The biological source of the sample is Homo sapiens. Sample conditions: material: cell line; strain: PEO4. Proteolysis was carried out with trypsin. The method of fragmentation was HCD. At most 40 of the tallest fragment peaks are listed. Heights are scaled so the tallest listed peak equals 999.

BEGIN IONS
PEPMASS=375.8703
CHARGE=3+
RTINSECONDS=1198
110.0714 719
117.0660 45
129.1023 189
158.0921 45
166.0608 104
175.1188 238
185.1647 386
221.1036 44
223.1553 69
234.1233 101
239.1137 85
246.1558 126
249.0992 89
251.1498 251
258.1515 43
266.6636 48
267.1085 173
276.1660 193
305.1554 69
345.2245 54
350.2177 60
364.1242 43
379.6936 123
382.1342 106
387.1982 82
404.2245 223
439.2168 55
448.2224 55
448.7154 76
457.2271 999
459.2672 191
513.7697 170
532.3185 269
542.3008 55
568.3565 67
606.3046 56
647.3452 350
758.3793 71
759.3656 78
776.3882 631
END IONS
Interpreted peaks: 175.1188: y(1); 276.1660: y(2); 404.2245: y(3); 532.3185: y(4); 266.6636: y(4)²⁺; 647.3452: y(5); 776.3882: y(6); 457.2271: y(7)²⁺; 305.1554: y(7)³⁺; 513.7697: y(8)²⁺; 350.2177: b(3); 158.0921: y(1)-NH3; 387.1982: y(3)-NH3; 758.3793: y(6)-H2O; 759.3656: y(6)-NH3; 379.6936: y(6)-H2O²⁺; 448.2224: y(7)-H2O²⁺; 448.7154: y(7)-NH3²⁺; 185.1647: a(2); 223.1553: int(LH-CO); 239.1137: int(HE-CO); 249.0992: int(HE-H2O); 251.1498: int(LH); 267.1085: int(HE); 364.1242: int(HED-H2O); 382.1342: int(HED); 110.0714: imm. H
Ranked matches:
* VLHEDKQTR	99%
PTMs: none
Chemical formula: C47H80N16O16
Precursor mass error: -4.2 ppm
Source protein: Tripartite motif-containing protein 29 (TRIM29, Q14134)
Position in protein: 356-364
Taxon: Homo sapiens
Observed mass: 1124.589 Da
Order not fixed by the main ion series: none